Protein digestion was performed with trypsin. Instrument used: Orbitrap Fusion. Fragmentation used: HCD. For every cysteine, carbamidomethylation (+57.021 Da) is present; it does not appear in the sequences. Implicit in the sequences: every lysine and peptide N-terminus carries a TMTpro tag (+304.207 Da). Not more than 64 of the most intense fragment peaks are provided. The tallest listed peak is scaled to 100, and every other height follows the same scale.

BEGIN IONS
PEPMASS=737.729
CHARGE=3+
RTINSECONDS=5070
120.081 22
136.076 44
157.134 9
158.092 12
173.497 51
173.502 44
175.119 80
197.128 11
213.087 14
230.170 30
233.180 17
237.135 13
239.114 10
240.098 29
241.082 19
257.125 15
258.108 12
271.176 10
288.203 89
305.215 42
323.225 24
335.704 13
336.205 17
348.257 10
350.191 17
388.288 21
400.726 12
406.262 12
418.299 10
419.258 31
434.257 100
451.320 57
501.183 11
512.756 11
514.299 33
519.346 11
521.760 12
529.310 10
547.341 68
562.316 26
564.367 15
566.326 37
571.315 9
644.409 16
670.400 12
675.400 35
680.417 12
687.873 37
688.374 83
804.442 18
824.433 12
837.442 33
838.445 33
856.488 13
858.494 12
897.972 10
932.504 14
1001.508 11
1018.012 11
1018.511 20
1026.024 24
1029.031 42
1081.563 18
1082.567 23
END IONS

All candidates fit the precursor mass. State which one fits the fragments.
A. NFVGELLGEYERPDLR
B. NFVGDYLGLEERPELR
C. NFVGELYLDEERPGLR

B, namely NFVGDYLGLEERPELR. Matched b and y ions per candidate: 4 for A, 10 for B and 4 for C.

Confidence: 99%
Peak annotations:
mz,ion
120.081,imm(F)
136.076,imm(Y)
158.092,y1-NH3
175.119,y1
271.176,y2-NH3
288.203,y2
305.215,intact tag
335.704,y5^2
419.258,b1
514.299,y4
566.326,b2
670.400,y5
687.873,y11^2
837.442,b5
838.445,b5+i
897.972,b13^2
1081.563,y9-NH3
1082.567,y9-NH3+i